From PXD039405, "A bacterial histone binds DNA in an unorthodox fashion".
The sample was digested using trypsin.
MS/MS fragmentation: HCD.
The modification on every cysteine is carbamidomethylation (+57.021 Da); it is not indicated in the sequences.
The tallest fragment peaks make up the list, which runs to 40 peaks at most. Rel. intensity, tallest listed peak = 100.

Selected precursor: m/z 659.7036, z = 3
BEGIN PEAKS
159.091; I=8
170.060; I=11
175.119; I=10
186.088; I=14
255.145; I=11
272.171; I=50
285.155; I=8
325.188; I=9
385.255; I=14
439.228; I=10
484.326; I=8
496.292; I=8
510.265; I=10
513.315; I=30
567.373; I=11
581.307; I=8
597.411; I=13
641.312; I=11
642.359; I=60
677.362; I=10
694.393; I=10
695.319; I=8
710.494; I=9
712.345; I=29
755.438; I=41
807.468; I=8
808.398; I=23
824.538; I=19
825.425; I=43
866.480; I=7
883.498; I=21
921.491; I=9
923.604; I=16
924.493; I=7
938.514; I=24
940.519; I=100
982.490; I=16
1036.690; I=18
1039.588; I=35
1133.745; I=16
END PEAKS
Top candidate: MPNLNAALIVGQLEQLPR
Match confidence: high
Modifications: none | Precursor mass error: +0.6 ppm | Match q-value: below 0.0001 | Protein's organism: Bdellovibrio bacteriovorus | Precursor neutral mass: 1976.089 Da | Order not shown by the fragments: M1-A6
Peak assignments: y1 at 175.119, internal-NA at 186.088, y2-17 at 255.145, y2 at 272.171, internal-VGQ at 285.155, internal-PNL at 325.188, y3 at 385.255, internal-PNLN at 439.228, y4-17 at 496.292, internal-PNLNA at 510.265, y4 at 513.315, internal-PNLNAA at 581.307, b6 at 641.312, y5 at 642.359, b7-17 at 695.319, b7 at 712.345, y6 at 755.438, b8-17 at 808.398, b8 at 825.425, y7-17 at 866.480, y7 at 883.498, b9-17 at 921.491, b9 at 938.514, y8 at 940.519, y9 at 1039.588